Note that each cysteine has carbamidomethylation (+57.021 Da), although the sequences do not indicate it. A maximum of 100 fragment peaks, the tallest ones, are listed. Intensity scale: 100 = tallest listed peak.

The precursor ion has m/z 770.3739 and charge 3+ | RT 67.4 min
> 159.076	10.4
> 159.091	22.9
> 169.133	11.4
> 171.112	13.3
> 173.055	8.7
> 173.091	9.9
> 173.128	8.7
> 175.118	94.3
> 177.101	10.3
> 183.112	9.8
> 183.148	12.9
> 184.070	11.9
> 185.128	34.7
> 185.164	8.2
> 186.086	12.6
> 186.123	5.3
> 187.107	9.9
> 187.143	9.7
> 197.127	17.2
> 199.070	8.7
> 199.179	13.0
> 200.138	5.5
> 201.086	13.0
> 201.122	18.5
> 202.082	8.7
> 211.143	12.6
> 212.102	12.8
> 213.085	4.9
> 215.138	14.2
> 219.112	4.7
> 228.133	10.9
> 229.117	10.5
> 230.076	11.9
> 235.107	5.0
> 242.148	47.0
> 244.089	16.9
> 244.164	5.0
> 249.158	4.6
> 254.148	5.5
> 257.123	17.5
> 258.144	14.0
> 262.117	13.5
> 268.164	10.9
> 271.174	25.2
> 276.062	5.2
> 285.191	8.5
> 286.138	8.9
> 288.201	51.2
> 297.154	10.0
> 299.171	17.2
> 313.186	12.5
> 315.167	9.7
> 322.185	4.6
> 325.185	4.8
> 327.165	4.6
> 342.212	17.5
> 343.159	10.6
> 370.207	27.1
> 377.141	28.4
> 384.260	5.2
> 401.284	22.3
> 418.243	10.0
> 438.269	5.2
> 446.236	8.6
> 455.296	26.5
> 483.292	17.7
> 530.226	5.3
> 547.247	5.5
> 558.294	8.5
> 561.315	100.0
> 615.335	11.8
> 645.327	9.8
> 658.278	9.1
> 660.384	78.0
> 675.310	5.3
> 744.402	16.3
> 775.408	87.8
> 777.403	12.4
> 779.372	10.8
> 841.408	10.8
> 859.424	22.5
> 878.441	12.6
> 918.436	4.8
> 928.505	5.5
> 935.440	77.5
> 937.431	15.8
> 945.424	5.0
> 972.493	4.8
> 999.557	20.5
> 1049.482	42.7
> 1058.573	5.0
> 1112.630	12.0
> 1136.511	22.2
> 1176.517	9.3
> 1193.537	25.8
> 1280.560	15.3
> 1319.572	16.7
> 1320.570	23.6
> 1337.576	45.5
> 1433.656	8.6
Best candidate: AIGAGIFNDLGSGSNCDVCIIR (99%)
Modified residues: only the fixed ones; Calculated mass: 2308.0940 Da; Cleavages seen: 19 of 21; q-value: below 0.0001; Protein match: Proteasome subunit beta (PTTT1_LOCUS12138, A0A8J9SHT9); Location: 165-186; Organism: Phaeodactylum tricornutum; Measured neutral mass: 2308.100 Da
Labelled peaks:
| m/z | ion |
|---|---|
| 561.32 | y_4 |
| 175.12 | y_1 |
| 775.41 | y_6 |
| 660.38 | y_5 |
| 935.44 | y_7 |
| 288.20 | y_2 |
| 242.15 | b_3 |
| 1337.58 | y_12 |
| 1049.48 | y_8 |
| 185.13 | b_2 |
| 377.14 | int. FND |
| 370.21 | b_5 |
| 455.30 | a_6 |
| 1193.54 | y_10 |
| 271.17 | y_2-17 |
| 1320.57 | y_12-17 |
| 859.42 | b_9 |
| 401.28 | y_3 |
| 1136.51 | y_9 |
| 201.12 | int. DL-28 |
| 483.29 | b_6 |
| 342.21 | a_5 |
| 299.17 | int. IGAG |
| 1319.57 | y_12-18 |
| 744.40 | b_8 |
| 1280.56 | y_11 |
| 258.14 | int. LGS |
| 262.12 | int. FN |
| 171.11 | int. IG |
| 186.09 | int. GAG |
| 313.19 | b_4 |
| 184.07 | int. SN-18 |
| 230.08 | int. ND |
| 841.41 | b_9-18 |
| 343.16 | int. NDL |
| 229.12 | int. DL |
| 315.17 | int. LGSG |
| 1176.52 | y_10-17 |
| 286.14 | int. DLG |
| 202.08 | int. SN |
| 1433.66 | y_13-17 |
| 285.19 | a_4 |
| 384.26 | y_3-17 |
| 276.06 | int. CD |
| 322.19 | y_5-17(2+) |

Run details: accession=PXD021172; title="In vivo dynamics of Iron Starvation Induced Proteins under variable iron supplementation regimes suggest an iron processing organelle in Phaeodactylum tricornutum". Organism: Phaeodactylum tricornutum. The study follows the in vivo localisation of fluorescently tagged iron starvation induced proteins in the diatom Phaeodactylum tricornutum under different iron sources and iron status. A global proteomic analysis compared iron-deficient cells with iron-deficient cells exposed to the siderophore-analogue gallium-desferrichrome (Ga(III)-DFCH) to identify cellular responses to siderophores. Conditions of this sample: material: cells. Proteolysis: trypsin. The spectra were recorded on Q Exactive Plus.